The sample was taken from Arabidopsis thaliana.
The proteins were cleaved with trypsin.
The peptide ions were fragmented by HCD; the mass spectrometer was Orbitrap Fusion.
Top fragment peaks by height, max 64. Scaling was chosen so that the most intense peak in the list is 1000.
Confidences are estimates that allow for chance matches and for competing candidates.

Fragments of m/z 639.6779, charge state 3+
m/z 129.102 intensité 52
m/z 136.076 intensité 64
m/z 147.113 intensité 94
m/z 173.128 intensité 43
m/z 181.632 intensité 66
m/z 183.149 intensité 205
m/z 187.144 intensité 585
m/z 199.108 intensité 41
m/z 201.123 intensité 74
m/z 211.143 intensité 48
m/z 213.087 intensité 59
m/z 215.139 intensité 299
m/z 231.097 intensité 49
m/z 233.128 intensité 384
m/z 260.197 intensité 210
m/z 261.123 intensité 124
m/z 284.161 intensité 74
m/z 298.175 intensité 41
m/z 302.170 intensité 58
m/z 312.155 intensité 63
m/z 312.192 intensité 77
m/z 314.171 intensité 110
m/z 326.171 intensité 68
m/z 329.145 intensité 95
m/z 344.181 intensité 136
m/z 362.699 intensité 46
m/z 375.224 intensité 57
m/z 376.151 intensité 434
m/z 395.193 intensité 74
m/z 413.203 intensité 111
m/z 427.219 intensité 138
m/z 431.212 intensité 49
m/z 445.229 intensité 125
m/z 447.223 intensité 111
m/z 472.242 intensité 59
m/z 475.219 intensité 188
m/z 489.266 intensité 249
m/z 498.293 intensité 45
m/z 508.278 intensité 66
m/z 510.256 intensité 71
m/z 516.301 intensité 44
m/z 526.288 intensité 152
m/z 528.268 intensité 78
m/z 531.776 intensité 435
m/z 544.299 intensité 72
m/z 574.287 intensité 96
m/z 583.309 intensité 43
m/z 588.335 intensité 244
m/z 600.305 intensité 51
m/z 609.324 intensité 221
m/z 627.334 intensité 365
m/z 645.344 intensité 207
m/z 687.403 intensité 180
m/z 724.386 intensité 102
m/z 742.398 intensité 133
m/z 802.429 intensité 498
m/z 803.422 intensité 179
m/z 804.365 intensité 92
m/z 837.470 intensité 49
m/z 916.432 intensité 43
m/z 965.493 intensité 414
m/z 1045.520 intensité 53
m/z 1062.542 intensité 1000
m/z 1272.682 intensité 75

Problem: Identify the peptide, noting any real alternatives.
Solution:
1) TLETVTPIPYDVVNDLK (99%)

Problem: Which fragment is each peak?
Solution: 1062.542 is y9, 187.144 is a2, 802.429 is y7, 531.776 is y9 2+, 376.151 is internal PYD, 965.493 is y8, 233.128 is internal PY-CO, 627.334 is b6-H2O, 215.139 is b2, 489.266 is y4, 588.335 is y5, 260.197 is y2, 645.344 is b6, 183.149 is internal PI-CO, 475.219 is internal PYDV, 687.403 is y6, 526.288 is b5-H2O, 427.219 is b4-H2O, 344.181 is b3, 742.398 is b7, 445.229 is b4, 261.123 is internal PY, 314.171 is internal DVV, 724.386 is b7-H2O, 574.287 is internal PYDVV, 329.145 is internal VND, 147.113 is y1, 312.192 is internal TPI, 1272.682 is y11, 201.123 is internal TV, 284.161 is internal TVT-H2O, 544.299 is b5, 326.171 is b3-H2O, 136.076 is Y immonium, 213.087 is internal ET-H2O, 472.242 is y4-NH3, 302.170 is internal TVT, 375.224 is y3, 1045.520 is y9-NH3, 129.102 is y1-H2O, 231.097 is internal ET, 837.470 is b8-H2O, 431.212 is internal ETVT, 211.143 is internal PI, 516.301 is a5, 173.128 is internal TV-CO, 199.108 is internal TP, 298.175 is internal VTP

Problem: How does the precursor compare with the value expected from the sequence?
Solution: Against the calculated m/z of 639.6787, the error is -1.2 ppm.

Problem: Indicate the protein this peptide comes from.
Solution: Large ribosomal subunit protein eL21z/eL21y (RPL21A, Q43291), residues 145 to 161; the same sequence is also encoded elsewhere (other genes: 4).

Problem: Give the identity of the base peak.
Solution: That peak, m/z 1062.542, is y9: the last 9 residues (PYDVVNDLK), charge 1+.

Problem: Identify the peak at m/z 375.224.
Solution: m/z 375.224 is due to y3, that is, the last 3 residues (DLK), charge 1+.